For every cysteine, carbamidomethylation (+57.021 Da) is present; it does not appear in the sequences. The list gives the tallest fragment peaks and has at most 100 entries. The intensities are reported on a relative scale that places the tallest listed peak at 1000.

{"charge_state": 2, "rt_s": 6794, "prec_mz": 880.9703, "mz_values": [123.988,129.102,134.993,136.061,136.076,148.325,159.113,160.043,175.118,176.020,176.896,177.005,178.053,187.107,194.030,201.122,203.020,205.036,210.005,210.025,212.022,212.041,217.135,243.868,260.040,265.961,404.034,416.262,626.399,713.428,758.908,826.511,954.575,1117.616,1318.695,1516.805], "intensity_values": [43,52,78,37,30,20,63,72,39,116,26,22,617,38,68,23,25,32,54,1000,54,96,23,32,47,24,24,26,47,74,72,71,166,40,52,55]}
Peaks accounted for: imm Y 136.076 | y1 175.118 | a2 217.135 | y3 416.262 | y5 626.399 | y6 713.428 | y14++ 758.908 | y7 826.511 | y9 954.575 | y10 1117.616 | y12 1318.695 | y14 1516.805
Potential peptides: {"LMPTSNYGAISPILQR": "almost certain, 99%"}
Calculated monoisotopic mass: 1759.9291 Da | Precursor mass error: -1.7 ppm | Bonds covered: 9 of 15 | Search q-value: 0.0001 | Protein's organism: Drosophila melanogaster | Neutral mass: 1759.926 Da

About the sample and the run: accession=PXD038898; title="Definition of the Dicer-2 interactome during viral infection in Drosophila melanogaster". This sample is of Drosophila melanogaster origin. The study maps in vivo protein partners of Dicer-2 in adult fruit flies by anti-GFP immunoprecipitation and mass spectrometry. Dicer-2 null flies complemented with wild-type, helicase-mutant or RNase III-mutant GFP::Dicer-2 were compared with control lines (wild-type and GFP-expressing) after mock (TRIS) or Drosophila C virus injection, in triplicate. Digested with trypsin. Instrument | Q Exactive.